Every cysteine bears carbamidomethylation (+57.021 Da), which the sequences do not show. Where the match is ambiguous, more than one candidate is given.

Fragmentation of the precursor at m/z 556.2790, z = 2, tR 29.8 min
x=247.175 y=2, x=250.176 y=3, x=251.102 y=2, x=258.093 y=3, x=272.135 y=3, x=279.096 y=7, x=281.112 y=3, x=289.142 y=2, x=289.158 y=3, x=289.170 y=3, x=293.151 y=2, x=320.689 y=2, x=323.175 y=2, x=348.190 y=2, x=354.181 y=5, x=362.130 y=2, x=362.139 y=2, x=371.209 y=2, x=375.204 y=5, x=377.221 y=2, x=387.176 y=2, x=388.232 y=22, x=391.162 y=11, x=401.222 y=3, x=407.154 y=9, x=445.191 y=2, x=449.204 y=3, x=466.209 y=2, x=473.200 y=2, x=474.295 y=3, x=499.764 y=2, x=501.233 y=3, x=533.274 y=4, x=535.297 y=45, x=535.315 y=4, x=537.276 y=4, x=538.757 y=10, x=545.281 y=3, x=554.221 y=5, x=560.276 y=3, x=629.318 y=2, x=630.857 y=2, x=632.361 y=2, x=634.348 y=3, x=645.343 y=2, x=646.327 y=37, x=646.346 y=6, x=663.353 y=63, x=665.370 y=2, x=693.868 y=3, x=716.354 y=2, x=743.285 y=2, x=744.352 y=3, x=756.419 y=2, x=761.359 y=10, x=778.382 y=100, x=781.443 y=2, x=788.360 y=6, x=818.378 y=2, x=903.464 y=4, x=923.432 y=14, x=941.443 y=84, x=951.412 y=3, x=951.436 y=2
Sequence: GIYDQFVNR (confidence 0.99)
PTMs: none | Mass error: -2.1 ppm | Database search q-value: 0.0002 | Order not shown by the fragments: G1-I2, N8-R9
Fragment annotation:
x=247.175 y=2 ?, x=250.176 y=3 ?, x=251.102 y=2 internal-YD-CO, x=258.093 y=3 ?, x=272.135 y=3 y2-NH3, x=279.096 y=7 internal-YD, x=281.112 y=3 ?, x=289.142 y=2 ?, x=289.158 y=3 y2, x=289.170 y=3 ?, x=293.151 y=2 ?, x=320.689 y=2 ?, x=323.175 y=2 ?, x=348.190 y=2 ?, x=354.181 y=5 ?, x=362.130 y=2 ?, x=362.139 y=2 ?, x=371.209 y=2 y3-NH3, x=375.204 y=5 internal-QFV, x=377.221 y=2 ?, x=387.176 y=2 ?, x=388.232 y=22 y3, x=391.162 y=11 internal-DQF, x=401.222 y=3 ?, x=407.154 y=9 internal-YDQ, x=445.191 y=2 ?, x=449.204 y=3 b4, x=466.209 y=2 ?, x=473.200 y=2 ?, x=474.295 y=3 ?, x=499.764 y=2 ?, x=501.233 y=3 ?, x=533.274 y=4 ?, x=535.297 y=45 y4, x=535.315 y=4 ?, x=537.276 y=4 ?, x=538.757 y=10 ?, x=545.281 y=3 ?, x=554.221 y=5 internal-YDQF, x=560.276 y=3 ?, x=629.318 y=2 ?, x=630.857 y=2 ?, x=632.361 y=2 ?, x=634.348 y=3 ?, x=645.343 y=2 ?, x=646.327 y=37 y5-NH3, x=646.346 y=6 ?, x=663.353 y=63 y5, x=665.370 y=2 ?, x=693.868 y=3 ?, x=716.354 y=2 ?, x=743.285 y=2 ?, x=744.352 y=3 ?, x=756.419 y=2 ?, x=761.359 y=10 y6-NH3, x=778.382 y=100 y6, x=781.443 y=2 ?, x=788.360 y=6 ?, x=818.378 y=2 ?, x=903.464 y=4 ?, x=923.432 y=14 y7-H2O, x=941.443 y=84 y7, x=951.412 y=3 ?, x=951.436 y=2 ?

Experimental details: Species in the dataset: Saccharomyces cerevisiae and Escherichia coli str. K-12 substr. W3110. Enzymatic digestion was performed using trypsin. Which instrument? Bruker Daltonics timsTOF series.